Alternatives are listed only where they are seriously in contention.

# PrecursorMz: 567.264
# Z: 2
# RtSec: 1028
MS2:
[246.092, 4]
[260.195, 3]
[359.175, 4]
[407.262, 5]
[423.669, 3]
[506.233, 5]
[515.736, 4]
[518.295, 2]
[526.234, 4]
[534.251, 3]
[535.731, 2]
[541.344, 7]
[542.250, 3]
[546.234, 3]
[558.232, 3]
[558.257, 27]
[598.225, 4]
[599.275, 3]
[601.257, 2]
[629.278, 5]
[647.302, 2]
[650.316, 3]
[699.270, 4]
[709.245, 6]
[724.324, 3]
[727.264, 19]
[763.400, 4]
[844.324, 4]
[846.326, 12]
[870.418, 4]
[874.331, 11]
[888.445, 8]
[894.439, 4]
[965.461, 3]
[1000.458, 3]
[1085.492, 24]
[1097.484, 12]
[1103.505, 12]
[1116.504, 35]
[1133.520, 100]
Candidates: {"NMLQSEFIK plus an aluminium ion in place of three protons (+23.958 Da), site not determined": "90%"}
Protein match: Transcriptional regulator, DeoR family (Amuc_0468, B2UNT6); Residues: 182-190; Neutral mass: 1132.513 Da
Fragment annotation: 260.195 = y2; 407.262 = y3; 647.302 = y5; 888.445 = y7; 246.092 = b2; 359.175 = b3; 727.264 = b6; 874.331 = b7; 542.250 = y4-H2O; 629.278 = y5-H2O; 870.418 = y7-H2O; 709.245 = b6-H2O; 699.270 = a6; 558.257 = parent-H2O++; 1133.520 = parent

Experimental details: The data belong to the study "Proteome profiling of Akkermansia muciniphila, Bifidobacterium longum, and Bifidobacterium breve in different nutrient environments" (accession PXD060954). This sample is of Akkermansia muciniphila ATCC BAA-835 origin. The sample: strain: ATCC BAA-835; treatment: monoculture; medium: BHI base medium; material: cell pellet; time: 24 h. Enzymatic digestion was performed using trypsin. The spectra were recorded on timsTOF Pro.